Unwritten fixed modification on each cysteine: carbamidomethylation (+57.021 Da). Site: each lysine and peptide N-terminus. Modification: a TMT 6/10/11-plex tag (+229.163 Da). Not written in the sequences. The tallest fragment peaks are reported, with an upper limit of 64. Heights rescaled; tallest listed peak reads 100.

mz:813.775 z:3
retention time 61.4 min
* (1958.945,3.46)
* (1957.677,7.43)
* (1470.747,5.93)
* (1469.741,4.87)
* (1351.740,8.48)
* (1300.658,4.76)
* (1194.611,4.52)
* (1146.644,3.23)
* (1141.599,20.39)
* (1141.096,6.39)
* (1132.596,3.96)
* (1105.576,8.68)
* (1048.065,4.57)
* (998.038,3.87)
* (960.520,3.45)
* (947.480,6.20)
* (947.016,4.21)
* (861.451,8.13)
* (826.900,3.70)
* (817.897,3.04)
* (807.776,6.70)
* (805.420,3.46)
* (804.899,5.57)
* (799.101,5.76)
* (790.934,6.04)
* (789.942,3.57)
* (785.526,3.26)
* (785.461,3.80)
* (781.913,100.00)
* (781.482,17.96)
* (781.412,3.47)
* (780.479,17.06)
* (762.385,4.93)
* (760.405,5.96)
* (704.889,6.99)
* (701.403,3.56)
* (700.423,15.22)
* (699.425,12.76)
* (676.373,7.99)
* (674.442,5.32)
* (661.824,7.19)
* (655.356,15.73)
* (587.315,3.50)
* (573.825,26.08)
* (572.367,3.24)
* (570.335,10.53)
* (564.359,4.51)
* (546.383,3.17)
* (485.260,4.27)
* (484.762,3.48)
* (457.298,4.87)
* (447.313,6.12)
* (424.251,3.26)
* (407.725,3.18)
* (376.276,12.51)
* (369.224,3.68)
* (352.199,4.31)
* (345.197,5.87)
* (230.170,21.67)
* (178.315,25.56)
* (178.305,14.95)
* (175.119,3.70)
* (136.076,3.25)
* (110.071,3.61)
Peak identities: no assignments
Suggested sequence: unknown

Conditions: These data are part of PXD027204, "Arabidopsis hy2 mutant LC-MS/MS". Species of origin: Arabidopsis thaliana. Conditions of this sample: strain: Col-4; material: seedlings; genotype: wild type; medium: half-strength Murashige and Skoog, 1% sucrose, agar; fraction: 5. Proteolysis: trypsin. Fragment spectra were generated by HCD and measured on Orbitrap Fusion Lumos.